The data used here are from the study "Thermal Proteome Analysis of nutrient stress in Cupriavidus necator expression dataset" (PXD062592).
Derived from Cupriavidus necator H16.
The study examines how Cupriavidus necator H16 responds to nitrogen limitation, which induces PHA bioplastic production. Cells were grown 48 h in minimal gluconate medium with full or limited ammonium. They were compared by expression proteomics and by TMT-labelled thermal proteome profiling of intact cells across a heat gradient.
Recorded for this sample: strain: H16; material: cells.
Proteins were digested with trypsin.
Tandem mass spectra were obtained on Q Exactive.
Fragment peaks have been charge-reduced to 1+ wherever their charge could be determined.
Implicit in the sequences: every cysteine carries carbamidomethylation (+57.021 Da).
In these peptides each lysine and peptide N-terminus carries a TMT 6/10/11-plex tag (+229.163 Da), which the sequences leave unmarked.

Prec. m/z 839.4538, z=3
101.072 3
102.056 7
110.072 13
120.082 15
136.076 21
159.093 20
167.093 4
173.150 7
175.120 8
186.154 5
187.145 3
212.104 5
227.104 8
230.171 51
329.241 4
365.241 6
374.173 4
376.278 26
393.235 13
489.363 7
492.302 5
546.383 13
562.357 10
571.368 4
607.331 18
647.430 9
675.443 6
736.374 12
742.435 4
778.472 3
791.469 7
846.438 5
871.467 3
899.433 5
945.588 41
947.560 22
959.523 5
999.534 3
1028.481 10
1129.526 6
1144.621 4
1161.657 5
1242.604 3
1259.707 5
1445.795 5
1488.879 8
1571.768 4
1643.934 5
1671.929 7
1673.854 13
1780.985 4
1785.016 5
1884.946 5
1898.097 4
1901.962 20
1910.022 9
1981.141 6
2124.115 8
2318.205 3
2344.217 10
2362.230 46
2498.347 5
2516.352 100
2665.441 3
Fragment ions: 376.278 = y1, 562.357 = y2, 675.443 = y3, 945.588 = y5, 1161.657 = y7, 1488.879 = y10, 1780.985 = y12, 1910.022 = y13, 2124.115 = y15, 393.235 = b1, 492.302 = b2, 607.331 = b3, 736.374 = b4, 899.433 = b5, 1028.481 = b6, 1129.526 = b7, 1242.604 = b8, 1571.768 = b11, 1144.621 = y7-NH3, 365.241 = a1, 2516.352 = precursor, 102.056 = imm(E), 136.076 = imm(Y), 159.093 = imm(W), 230.171 = whole tag
Candidates: {"YVDEYETLLTDNRIWK": "99%"}
Chemical formula: C110[13C]8H180N24[15N]2O34 | Mass error: +1.2 ppm | Source protein: NADH-quinone oxidoreductase subunit D (nuoD, Q0KCS7) | Organism: Cupriavidus necator | Precursor neutral mass: 2515.340 Da